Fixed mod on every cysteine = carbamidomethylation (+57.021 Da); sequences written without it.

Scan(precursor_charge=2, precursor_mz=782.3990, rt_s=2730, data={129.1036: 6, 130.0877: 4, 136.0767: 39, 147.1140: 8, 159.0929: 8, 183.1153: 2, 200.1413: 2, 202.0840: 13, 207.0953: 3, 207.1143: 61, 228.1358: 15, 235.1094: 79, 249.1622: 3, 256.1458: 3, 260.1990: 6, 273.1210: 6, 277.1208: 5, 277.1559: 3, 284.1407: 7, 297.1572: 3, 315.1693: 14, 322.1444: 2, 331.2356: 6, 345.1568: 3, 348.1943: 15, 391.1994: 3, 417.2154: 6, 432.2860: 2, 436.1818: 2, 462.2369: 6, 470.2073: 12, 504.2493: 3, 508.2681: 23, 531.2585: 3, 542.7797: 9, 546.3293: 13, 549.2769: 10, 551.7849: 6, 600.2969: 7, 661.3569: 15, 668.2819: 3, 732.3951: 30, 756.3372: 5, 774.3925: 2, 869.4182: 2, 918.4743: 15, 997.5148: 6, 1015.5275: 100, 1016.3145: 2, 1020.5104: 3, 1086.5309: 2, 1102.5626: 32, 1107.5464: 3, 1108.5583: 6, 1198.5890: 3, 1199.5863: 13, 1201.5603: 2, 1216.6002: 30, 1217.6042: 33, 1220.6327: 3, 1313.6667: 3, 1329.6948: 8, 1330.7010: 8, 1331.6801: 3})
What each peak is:
147.11: y1 +K
260.20: y2 +L
331.24: y3 +A
432.29: y4 +T
546.33: y5 +N
661.36: y6 +D
732.40: y7 +A
918.47: y8 +W
1015.53: y9 +P
508.27: y9^2
1102.56: y10 +S
551.78: y10^2
1216.60: y11 +N
1329.69: y12 +L
235.11: b2 +AY
348.19: b3 +L
462.24: b4 +N
549.28: b5 +S
129.10: y1-H2O
130.09: y1-NH3
997.51: y9-H2O
542.78: y10-H2O^2
1198.59: y11-H2O
1199.59: y11-NH3
600.30: y11-NH3^2
531.26: b5-H2O
207.11: a2
200.14: int. LN-CO
202.08: int. NS
228.14: int. LN
249.16: int. YL-CO
256.15: int. PW-CO
277.16: int. YL
284.14: int. PW
297.16: int. LNS-H2O
315.17: int. LNS
391.20: int. YLN
470.21: int. PWAD
136.08: imm(Y)
159.09: imm(W)
1217.60: y11 iso1
1330.70: y12 iso1
Sequence: AYLNSPWADNTALK
Estimated confidence: near certain, 99%
Other possibilities: nothing close
Formula: C71H106N18O22
Matched intensity: 91%
Bond coverage: 12 of 13
Residues the ladder does not order: A1-Y2

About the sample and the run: Source organism: Homo sapiens. Frag. method: HCD.